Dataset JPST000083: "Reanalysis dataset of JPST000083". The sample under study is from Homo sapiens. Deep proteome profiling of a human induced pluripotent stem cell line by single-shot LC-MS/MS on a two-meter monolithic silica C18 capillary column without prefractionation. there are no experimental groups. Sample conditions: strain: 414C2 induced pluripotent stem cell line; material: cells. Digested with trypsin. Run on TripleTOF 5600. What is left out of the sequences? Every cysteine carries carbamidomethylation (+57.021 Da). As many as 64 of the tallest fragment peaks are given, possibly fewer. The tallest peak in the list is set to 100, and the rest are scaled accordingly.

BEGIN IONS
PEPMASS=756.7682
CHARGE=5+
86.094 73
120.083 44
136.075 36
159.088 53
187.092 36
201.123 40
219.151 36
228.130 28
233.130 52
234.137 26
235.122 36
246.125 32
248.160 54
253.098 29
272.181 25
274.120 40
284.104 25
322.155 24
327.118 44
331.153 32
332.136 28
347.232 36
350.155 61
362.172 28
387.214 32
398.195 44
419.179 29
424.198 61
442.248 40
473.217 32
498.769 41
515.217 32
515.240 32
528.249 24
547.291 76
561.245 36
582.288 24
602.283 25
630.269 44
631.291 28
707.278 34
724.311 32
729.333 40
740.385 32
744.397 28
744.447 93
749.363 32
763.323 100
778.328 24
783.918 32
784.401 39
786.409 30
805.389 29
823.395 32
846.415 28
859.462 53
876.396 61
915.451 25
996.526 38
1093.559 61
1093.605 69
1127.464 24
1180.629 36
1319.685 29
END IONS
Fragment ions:
- y2+ +TK, 248.16
- y3+ +V, 347.23
- y8+, 859.46
- y9+ +H, 996.53
- y10+ +P, 1093.56
- y10++, 547.29
- y13++ +WLS, 740.39
- b3+ +VFD, 362.17
- b8+, 876.40
- y11-NH3++, 582.29
- b5-H2O+, 528.25
- a2+, 219.15
- internal SPH, 322.16
- internal PHDPN, 561.25
- internal PYYWN, 724.31
- immonium L/I, 86.09
- immonium F, 120.08
- immonium Y, 136.08
Sequences that fit:
* VFDPSCGLPYYWNADTDLVSWLSPHDPNSVVTK (confidence 0.90)
Modified residues: only the fixed ones; Formula: C173H247N41O53S; Explained intensity: 30%; Cleavages seen: 8 of 32; Source protein: Polyglutamine-binding protein 1 (PQBP1, O60828)